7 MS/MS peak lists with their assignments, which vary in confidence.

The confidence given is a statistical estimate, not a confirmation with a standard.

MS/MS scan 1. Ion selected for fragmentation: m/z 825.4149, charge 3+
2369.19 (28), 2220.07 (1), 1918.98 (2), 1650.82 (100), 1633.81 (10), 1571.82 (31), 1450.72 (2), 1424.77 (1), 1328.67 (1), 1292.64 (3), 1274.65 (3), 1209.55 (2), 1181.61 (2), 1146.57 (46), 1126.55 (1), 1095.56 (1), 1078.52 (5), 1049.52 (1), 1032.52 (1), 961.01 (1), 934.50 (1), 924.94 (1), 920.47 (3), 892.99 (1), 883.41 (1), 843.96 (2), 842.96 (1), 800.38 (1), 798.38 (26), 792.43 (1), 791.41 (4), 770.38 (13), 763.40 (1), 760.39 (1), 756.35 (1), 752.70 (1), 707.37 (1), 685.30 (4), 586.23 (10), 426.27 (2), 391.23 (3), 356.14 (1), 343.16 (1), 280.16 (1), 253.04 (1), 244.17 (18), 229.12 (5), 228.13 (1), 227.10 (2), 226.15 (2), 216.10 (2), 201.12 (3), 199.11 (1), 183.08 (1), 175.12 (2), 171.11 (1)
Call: LGGDC[+57.0215]M[+57.0215]VIPSIKPEEEGTIFPK
Probability correct: 55%
Competing matches: [+57.0215]-LGGDC[+57.0215]MVIPSIKPEEEGTIFPK (confidence 10%)
Fragment ions (top candidate): b2 at 171.11; y2-18 at 226.15; b3 at 228.13; y2 at 244.17; b4 at 343.16; int. PEE at 356.14; y3 at 391.23; int. PSIK at 426.27; y7 at 791.41; y15(2+) at 842.96; y8 at 920.47; y9 at 1049.52; y10 at 1146.57; y11 at 1274.65; b12 at 1328.67; y14 at 1571.82

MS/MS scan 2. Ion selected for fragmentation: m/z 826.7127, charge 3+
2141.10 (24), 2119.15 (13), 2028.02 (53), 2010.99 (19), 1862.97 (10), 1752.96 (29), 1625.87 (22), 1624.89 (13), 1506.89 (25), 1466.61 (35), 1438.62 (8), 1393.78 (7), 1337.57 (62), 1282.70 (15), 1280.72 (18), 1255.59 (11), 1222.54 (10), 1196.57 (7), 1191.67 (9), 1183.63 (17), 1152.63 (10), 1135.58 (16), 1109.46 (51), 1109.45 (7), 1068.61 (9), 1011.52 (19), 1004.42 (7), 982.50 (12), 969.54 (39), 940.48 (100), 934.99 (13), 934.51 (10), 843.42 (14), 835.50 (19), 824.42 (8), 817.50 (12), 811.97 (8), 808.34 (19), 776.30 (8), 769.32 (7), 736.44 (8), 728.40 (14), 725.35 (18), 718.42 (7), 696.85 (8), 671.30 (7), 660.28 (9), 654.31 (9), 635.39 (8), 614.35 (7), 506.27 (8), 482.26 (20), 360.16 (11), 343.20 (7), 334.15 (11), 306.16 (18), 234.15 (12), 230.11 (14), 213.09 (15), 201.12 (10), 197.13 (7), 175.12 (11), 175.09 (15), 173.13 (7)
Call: FWAHEHWDLDEAPDFVTFSK via the M+1 peak
Probability correct: 99%
Calculated mass: 2476.1124 Da | Cleavages seen: 12 of 19 | Protein: Uncharacterized protein (NEMVEDRAFT_v1g137575, A7SY55) | Protein positions: 18-37
Fragment ions: int. VT-28 at 173.13; int. VT at 201.12; int. PD at 213.09; y2 at 234.15; a2 at 306.16; b2 at 334.15; int. PDF at 360.16; y4 at 482.26; y9(2+) at 506.27; b10-18(2+) at 660.28; b5 at 671.30; y6 at 728.40; b12(2+) at 769.32; b6 at 808.34; y7 at 843.42; y8 at 940.48; y9 at 1011.52; b8 at 1109.46; b9 at 1222.54; y11 at 1255.59; b10 at 1337.57; a11 at 1438.62; b11 at 1466.61

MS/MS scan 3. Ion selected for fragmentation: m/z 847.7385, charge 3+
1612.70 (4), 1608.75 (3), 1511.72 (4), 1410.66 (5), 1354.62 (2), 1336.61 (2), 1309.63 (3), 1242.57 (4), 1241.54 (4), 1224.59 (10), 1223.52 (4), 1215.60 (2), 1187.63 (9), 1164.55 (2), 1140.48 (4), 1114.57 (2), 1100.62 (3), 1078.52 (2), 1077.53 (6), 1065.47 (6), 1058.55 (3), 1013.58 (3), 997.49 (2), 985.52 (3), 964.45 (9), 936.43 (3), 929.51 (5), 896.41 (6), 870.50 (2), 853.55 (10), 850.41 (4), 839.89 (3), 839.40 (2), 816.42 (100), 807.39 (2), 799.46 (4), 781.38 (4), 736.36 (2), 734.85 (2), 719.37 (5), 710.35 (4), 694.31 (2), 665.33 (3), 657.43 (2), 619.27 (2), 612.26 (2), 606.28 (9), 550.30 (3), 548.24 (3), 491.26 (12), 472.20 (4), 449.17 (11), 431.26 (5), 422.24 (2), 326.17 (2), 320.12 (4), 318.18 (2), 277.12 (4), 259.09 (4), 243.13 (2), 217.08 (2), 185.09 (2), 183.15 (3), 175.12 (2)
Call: [+43.0058]-EFEVGEDKYTIEEIPLDSGATR
Probability correct: 85%
Calculated mass: 2540.1918 Da | Precursor error: +0.7 ppm | Cleavages seen: 13 of 21
Fragment ions: y1 at 175.12; int. IE at 243.13; int. EE at 259.09; int. FE at 277.12; b2 at 320.12; int. PLD at 326.17; b3 at 449.17; y5 at 491.26; b4 at 548.24; y6 at 606.28; b10-18(2+) at 612.26; y7 at 719.37; y8 at 816.42; y9 at 929.51; y18(2+) at 997.49; y10 at 1058.55; b9 at 1140.48; b10-18 at 1223.52; b10 at 1241.54; b11-18 at 1336.61; b11 at 1354.62; b13 at 1612.70

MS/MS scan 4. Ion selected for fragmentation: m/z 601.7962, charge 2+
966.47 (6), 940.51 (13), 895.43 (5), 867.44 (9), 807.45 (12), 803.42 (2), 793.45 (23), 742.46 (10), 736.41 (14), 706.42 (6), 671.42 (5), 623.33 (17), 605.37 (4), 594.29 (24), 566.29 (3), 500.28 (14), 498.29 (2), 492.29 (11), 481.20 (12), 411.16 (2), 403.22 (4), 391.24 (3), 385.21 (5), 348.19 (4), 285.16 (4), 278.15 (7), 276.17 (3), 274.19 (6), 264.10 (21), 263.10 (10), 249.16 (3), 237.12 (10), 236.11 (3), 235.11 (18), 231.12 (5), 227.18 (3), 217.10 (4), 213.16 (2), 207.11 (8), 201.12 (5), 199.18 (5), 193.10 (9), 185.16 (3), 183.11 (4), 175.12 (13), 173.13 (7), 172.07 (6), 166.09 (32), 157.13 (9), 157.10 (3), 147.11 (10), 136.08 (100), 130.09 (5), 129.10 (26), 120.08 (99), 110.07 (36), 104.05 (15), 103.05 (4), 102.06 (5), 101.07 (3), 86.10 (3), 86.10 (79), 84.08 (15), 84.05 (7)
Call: FDMAIMFLGR via the M+2 peak
Probability correct: 75%
Fragment ions: immonium L/I at 86.10; immonium M at 104.05; immonium F at 120.08; y1 at 175.12; a2 at 235.11; b2 at 263.10; y4 at 492.29; y5 at 623.33; y6 at 736.41; y7 at 807.45

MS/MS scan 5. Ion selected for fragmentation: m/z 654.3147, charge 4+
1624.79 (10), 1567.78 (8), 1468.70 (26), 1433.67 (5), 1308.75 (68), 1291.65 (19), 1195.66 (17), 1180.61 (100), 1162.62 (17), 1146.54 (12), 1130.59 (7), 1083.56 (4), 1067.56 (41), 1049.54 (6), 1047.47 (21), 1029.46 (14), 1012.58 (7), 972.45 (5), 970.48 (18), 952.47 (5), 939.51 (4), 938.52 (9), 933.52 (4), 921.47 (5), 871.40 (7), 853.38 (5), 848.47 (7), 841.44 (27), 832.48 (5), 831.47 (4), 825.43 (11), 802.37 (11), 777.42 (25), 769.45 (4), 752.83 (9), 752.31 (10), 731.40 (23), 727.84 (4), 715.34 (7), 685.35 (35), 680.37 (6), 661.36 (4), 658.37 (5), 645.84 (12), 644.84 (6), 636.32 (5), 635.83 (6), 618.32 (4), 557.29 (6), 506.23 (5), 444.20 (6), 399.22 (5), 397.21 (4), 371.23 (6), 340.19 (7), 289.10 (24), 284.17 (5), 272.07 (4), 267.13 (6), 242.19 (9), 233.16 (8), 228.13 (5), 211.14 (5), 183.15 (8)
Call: FITHSESSTGVC[+57.0215]QPLEGVGALC[+57.0215]HK
Probability correct: 99%
Calculated mass: 2613.2316 Da | Precursor error: -0.7 ppm | Cleavages seen: 13 of 23 | Protein: Alanine--glyoxylate aminotransferase (NEMVEDRAFT_v1g112567, A7SBV0) | Protein positions: 151-174 | Cleavage: one end was not made by the enzyme
Fragment ions: int. PL-28 at 183.15; int. PL at 211.14; int. VGA at 228.13; a2 at 233.16; y2 at 284.17; int. C[+57.0215]Q at 289.10; int. PLE at 340.19; int. PLEG at 397.21; int. LEGV at 399.22; y3 at 444.20; y4 at 557.29; y12-18(2+) at 645.84; y6 at 685.35; b6 at 715.34; b7 at 802.37; y8 at 841.44; b8-18 at 871.40; y9-18 at 952.47; y9 at 970.48; b9-18 at 972.45; b10-18 at 1029.46; b10 at 1047.47; y10 at 1083.56; b11 at 1146.54; y11 at 1180.61; y12-17 at 1291.65; y13 at 1468.70; y14 at 1567.78; y15 at 1624.79

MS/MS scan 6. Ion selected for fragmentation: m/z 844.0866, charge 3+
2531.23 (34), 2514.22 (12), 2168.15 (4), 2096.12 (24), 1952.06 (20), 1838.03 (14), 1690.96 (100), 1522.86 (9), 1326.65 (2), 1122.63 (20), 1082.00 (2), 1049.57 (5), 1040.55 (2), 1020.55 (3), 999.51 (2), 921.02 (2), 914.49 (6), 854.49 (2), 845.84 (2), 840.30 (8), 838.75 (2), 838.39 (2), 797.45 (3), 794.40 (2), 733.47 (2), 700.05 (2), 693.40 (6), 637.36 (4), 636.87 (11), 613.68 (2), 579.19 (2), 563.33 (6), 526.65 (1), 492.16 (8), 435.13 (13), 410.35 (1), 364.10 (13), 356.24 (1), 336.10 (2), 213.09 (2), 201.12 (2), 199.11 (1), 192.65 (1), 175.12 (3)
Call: C[+39.9949]GYAGSNFPAHIFPSMVGRPIIR
Probability correct: 70%
Fragment ions: y1 at 175.12; a3 at 336.10; y6(2+) at 356.24; b3 at 364.10; b4 at 435.13; b5 at 492.16; y10(2+) at 563.33; b6 at 579.19; y11(2+) at 636.87; y12(2+) at 693.40; y14(2+) at 797.45; b8 at 840.30; y13 at 1522.86; y15 at 1690.96; y16 at 1838.03; y17 at 1952.06; y19 at 2096.12

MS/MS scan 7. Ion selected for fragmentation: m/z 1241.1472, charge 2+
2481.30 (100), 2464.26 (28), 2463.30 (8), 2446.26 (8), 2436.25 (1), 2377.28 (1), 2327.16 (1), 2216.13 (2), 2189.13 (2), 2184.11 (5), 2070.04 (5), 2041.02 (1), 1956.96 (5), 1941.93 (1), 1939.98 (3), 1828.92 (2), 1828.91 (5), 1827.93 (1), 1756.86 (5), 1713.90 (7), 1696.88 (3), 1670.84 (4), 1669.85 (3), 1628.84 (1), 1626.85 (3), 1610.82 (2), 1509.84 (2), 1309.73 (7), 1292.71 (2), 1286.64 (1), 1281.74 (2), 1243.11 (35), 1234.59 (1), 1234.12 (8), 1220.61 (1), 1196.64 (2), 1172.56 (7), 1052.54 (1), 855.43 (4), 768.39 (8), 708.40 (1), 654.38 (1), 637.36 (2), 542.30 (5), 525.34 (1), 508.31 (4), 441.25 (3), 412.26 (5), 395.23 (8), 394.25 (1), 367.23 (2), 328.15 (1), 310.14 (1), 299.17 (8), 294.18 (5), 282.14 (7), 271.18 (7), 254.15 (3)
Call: none found

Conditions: The sample analysed here came from Nematostella vectensis. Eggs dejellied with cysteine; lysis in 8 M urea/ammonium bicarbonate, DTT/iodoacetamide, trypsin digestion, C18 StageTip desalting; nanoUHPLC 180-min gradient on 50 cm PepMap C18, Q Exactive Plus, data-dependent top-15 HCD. The peptides result from digestion with trypsin. Fragment m/z values are singly charged equivalents where a charge could be assigned, and as recorded otherwise.